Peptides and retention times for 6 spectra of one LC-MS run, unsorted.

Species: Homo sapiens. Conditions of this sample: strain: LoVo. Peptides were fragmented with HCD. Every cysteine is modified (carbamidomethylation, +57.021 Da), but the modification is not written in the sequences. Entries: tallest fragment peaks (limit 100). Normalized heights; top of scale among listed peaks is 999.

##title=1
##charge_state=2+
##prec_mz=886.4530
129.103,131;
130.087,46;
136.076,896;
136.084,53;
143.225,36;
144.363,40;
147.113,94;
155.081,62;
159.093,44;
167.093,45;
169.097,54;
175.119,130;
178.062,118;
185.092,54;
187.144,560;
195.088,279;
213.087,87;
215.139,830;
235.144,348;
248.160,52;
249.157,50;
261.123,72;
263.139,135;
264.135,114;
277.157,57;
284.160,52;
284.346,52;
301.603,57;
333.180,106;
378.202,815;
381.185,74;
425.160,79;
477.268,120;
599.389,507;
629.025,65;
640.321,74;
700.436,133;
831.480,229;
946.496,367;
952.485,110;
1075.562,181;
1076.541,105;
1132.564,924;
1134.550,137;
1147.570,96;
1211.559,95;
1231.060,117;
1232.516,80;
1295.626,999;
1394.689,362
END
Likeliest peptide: TLYVYGEDMTPTLLR (confidence 0.99)
Peak labels:
1295.626 → y11+
1132.564 → y10+
136.076 → immonium Y
215.139 → b2+
378.202 → b3+
187.144 → a2+
599.389 → y5+
946.496 → y8+
1394.689 → y12+
235.144 → int(YV-CO)
831.480 → y7+
1075.562 → y9+
263.139 → int(YV)
700.436 → y6+
175.119 → y1+
477.268 → b4+
RT: 159.2 min

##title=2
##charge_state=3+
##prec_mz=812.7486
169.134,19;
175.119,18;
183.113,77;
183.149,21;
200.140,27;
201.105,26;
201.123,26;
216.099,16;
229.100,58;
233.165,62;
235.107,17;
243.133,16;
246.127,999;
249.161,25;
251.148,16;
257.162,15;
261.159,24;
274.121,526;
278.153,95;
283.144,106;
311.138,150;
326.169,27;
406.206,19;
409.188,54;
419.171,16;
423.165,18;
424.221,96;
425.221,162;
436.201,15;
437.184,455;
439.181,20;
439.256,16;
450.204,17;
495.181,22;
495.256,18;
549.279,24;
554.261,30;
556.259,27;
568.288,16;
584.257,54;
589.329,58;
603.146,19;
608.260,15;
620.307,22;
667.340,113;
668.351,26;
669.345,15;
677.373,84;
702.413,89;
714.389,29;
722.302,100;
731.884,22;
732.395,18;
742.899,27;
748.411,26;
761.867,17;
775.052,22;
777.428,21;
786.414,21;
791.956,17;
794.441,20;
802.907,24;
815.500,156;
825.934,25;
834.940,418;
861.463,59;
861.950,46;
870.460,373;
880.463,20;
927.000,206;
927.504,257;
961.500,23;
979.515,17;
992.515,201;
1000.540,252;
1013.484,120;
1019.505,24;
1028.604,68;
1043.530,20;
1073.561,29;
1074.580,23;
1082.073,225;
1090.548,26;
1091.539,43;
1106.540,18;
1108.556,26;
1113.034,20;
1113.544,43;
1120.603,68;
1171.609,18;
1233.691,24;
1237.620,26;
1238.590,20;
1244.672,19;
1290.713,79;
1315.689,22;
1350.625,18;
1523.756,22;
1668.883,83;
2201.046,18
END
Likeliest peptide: CLYFIAPSGHGLKPLDIEFMK (confidence 0.90)
Peak labels:
246.127 → a2+
274.121 → b2+
437.184 → b3+
834.940 → y15++
870.460 → y16++
927.504 → y17++ isotope
1000.540 → y18++
1082.073 → y19++
927.000 → y17++
992.515 → y8+
425.221 → y3+
311.138 → int(YF)
667.340 → y5+
283.144 → int(YF-CO)
424.221 → int(LYF)
278.153 → y2+
1668.883 → y15+
1290.713 → y11+
1120.603 → y9+
233.165 → int(FI-CO)
861.463 → y16-H2O++
409.188 → a3+
584.257 → b4+
861.950 → y16-NH3++
554.261 → y4+
1073.561 → y19-NH3++
714.389 → y12++
556.259 → a4+
326.169 → int(PLD)
742.899 → y13++
825.934 → y15-H2O++
261.159 → int(FI)
549.279 → int(PSGHGL)
1233.691 → y10+
786.414 → y14++
495.256 → int(YFIA)
243.133 → int(IE)
419.171 → b3-H2O+
439.256 → int(PLDI)
RT: 183.5 min

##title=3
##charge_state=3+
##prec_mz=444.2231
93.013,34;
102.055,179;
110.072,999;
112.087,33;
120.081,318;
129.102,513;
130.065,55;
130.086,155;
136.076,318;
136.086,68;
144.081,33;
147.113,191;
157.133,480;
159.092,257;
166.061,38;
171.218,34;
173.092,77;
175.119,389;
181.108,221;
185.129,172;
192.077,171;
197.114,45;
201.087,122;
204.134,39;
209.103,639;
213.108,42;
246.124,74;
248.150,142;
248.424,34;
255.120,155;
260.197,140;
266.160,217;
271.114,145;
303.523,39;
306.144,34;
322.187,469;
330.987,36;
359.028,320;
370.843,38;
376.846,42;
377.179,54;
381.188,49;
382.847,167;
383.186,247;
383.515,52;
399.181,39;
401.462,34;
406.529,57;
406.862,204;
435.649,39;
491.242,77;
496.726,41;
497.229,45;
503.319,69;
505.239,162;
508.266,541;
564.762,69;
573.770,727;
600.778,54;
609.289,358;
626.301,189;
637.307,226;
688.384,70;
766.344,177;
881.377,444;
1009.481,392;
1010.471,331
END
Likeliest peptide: LAHKDEEWFR (confidence 0.99)
Peak labels:
110.072 → immonium H
573.770 → y8++
209.103 → int(AH)
508.266 → y3+
157.133 → a2+
322.187 → b3+
881.377 → y6+
1009.481 → b8+
175.119 → y1+
609.289 → y9++
120.081 → immonium F
159.092 → immonium W
637.307 → y4+
181.108 → int(AH-CO)
266.160 → int(HK)
102.055 → immonium E
766.344 → y5+
185.129 → b2+
382.847 → y8+++
505.239 → b8++
491.242 → y3-NH3+
246.124 → y3-NH3++
564.762 → y8-H2O++
406.529 → y9+++
600.778 → y9-NH3++
381.188 → int(HKD)
497.229 → b8-NH3++ isotope
496.726 → b8-NH3++
112.087 → immonium R-NH3
RT: 28.3 min

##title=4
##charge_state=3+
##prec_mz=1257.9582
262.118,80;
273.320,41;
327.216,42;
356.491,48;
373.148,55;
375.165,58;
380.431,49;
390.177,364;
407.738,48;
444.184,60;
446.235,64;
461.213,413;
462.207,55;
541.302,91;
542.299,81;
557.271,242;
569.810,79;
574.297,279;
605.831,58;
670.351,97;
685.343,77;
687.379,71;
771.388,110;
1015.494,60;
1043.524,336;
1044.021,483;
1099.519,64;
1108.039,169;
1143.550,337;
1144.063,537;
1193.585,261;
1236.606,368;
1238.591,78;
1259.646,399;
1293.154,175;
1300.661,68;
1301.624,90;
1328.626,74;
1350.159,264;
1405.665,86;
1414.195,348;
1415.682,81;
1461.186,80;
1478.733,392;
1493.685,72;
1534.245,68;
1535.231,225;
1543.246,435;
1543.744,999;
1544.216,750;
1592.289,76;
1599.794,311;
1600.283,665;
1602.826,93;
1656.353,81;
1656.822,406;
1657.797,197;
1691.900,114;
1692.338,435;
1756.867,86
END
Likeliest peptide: NFQALLEEQNLSVAEGPNYLTACAGPPSRPQRPF (confidence 0.99)
Peak labels:
1543.744 → y28++ isotope
1600.283 → y29++ isotope
1044.021 → y19++ isotope
1543.246 → y28++
461.213 → b4+
1478.733 → y27++
1236.606 → y23++
390.177 → b3+
1414.195 → y26++
1143.550 → y21++
1043.524 → y19++
1599.794 → y29++
574.297 → b5+
1350.159 → y25++
557.271 → b5-NH3+
1293.154 → y24++
1108.039 → y20++
771.388 → y14++
670.351 → b6-NH3+
541.302 → y9++
1405.665 → y26-NH3++
1656.353 → y30++
262.118 → b2+
569.810 → y10++
685.343 → y12++
687.379 → b6+
1300.661 → b11+
1534.245 → y28-H2O++
1099.519 → y20-NH3++
444.184 → b4-NH3+
375.165 → int(PNY)
373.148 → b3-NH3+
RT: 194.5 min

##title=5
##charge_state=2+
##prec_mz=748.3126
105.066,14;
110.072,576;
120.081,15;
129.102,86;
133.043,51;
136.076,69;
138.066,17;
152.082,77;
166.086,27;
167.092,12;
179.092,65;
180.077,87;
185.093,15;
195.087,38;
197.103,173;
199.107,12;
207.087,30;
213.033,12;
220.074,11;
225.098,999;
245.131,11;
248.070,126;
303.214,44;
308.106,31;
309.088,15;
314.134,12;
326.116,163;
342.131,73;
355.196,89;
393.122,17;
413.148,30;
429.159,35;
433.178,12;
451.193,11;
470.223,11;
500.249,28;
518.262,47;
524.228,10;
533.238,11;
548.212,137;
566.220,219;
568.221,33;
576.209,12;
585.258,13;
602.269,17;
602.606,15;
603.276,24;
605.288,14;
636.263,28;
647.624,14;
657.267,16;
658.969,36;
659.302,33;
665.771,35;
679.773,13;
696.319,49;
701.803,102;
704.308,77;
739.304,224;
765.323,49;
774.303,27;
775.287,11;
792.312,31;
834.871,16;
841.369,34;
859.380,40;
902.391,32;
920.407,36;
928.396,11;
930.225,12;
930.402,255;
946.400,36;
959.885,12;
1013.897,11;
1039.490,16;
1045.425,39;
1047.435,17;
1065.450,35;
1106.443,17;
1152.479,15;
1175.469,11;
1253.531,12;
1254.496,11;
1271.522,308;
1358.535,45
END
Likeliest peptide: HSPEDPEKYSCF (confidence 0.99)
Peak labels:
225.098 → b2+
110.072 → immonium H
1271.522 → y10+
930.402 → y7+
739.304 → precursor-H2O++
566.220 → b5+
197.103 → a2+
326.116 → y2+
548.212 → b5-H2O+
248.070 → int(SC)
355.196 → int(PEK)
704.308 → y5+
342.131 → int(PED)
136.076 → immonium Y
133.043 → immonium C(cam)
696.319 → int(PEDPEK)
765.323 → int(PEKYSC)
518.262 → int(PEKY)
1045.425 → y8+
920.407 → b8+
665.771 → b11++
1065.450 → b9-H2O+
429.159 → int(SPED)
568.221 → int(PEDPE)
902.391 → b8-H2O+
792.312 → b7+
308.106 → y2-H2O+
207.087 → b2-H2O+
413.148 → y3+
636.263 → y10++
166.086 → y1+
774.303 → b7-H2O+
1152.479 → b10-H2O+
185.093 → int(SP)
120.081 → immonium F
605.288 → int(PEKYS)
679.773 → y11++
576.209 → y4+
433.178 → b4-H2O+
314.134 → int(SPE)
1254.496 → y10-NH3+
470.223 → int(DPEK)
451.193 → b4+
220.074 → int(SC-CO)
533.238 → b9-H2O++
RT: 38.1 min

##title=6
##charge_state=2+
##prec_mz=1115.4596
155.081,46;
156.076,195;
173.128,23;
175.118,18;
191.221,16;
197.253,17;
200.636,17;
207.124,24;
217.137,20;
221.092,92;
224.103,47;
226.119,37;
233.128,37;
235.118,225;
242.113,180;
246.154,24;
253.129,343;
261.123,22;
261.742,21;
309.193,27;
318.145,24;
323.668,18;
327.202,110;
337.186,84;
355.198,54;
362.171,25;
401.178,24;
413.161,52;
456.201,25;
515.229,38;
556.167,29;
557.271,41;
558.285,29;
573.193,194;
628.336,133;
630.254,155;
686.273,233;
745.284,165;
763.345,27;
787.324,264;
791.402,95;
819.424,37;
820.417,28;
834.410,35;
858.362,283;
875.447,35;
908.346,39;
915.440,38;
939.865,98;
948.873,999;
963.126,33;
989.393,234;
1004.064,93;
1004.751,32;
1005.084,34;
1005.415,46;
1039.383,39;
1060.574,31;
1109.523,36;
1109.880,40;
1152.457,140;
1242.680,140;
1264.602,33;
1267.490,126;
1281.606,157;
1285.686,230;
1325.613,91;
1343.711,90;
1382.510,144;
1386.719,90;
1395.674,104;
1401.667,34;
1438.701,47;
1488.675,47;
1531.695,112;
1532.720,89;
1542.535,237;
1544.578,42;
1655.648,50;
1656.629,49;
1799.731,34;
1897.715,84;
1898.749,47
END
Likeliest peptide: YGIPGSICDDYMATLCCPH (confidence 0.99)
Peak labels:
948.873 → y16++
253.129 → y2+
858.362 → y7+
787.324 → y6+
1542.535 → y12+
989.393 → y8+
686.273 → y5+
235.118 → y2-H2O+
156.076 → y1+
573.193 → y4+
242.113 → int(PGS)
630.254 → int(PGSICD)
1382.510 → y11+
1152.457 → y9+
1267.490 → y10+
939.865 → y16-H2O++
221.092 → b2+
355.198 → int(IPGS)
413.161 → y3+
1655.648 → y13+
224.103 → int(PGS-H2O)
155.081 → int(PG)
1005.415 → y17++
557.271 → b6-H2O+
515.229 → int(PGSIC)
1799.731 → b16-H2O+
RT: 159.4 min